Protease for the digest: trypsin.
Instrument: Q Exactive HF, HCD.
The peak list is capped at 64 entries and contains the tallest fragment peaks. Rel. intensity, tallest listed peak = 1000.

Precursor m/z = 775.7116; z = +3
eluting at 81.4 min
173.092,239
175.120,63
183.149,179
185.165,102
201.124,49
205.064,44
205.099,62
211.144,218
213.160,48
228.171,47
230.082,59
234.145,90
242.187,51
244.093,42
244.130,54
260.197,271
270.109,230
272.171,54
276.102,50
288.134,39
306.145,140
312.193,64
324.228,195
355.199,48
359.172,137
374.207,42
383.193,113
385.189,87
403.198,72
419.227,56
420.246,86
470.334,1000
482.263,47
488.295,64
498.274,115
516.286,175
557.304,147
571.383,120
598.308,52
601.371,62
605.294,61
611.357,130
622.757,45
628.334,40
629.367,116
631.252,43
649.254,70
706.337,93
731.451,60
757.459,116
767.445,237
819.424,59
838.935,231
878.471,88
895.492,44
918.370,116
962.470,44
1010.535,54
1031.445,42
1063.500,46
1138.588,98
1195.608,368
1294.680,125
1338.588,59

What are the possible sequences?
TAAGM(ox)SNPGDLVGGADQPIHSVSK, 0.99

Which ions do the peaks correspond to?
* 234.145 = y2
* 420.246 = y4
* 557.304 = y5
* 767.445 = y7
* 895.492 = y8
* 1010.535 = y9
* 1138.588 = y11
* 1195.608 = y12
* 598.308 = y12 2+
* 1294.680 = y13
* 838.935 = y17 2+
* 173.092 = b2
* 244.130 = b3
* 918.370 = b10
* 1031.445 = b11
* 878.471 = y8-NH3
* 631.252 = b7-H2O
* 244.093 = GAD internal
* 270.109 = PGD internal
* 276.102 = AGM(ox) internal
* 383.193 = PGDL internal
* 482.263 = PGDLV internal